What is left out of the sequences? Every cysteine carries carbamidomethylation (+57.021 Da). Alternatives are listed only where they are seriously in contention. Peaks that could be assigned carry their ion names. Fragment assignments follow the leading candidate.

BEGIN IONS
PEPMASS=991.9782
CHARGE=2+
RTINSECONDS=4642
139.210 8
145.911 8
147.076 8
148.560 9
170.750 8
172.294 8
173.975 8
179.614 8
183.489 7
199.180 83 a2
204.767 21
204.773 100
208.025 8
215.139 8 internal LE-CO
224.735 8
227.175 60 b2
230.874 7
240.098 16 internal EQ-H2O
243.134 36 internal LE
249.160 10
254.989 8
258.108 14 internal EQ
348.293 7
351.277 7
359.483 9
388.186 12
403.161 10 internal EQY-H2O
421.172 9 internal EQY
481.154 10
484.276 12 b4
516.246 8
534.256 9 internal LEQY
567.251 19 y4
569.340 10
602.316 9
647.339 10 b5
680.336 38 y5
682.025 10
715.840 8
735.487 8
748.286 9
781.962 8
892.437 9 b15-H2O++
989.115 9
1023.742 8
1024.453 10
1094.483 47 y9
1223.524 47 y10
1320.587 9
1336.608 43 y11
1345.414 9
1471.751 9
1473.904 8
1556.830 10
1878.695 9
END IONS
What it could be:
- LLEQYLEANNDIRNDY (prob. 90%)
Modified residues: none | Precursor error: +1.9 ppm | Explained intensity: 52% | Bond coverage: 7 of 15 | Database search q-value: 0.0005 | Neutral mass: 1981.942 Da | Termini: one end was not made by the enzyme

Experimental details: Enzymatic digestion was performed using trypsin. Source instrument: Q Exactive.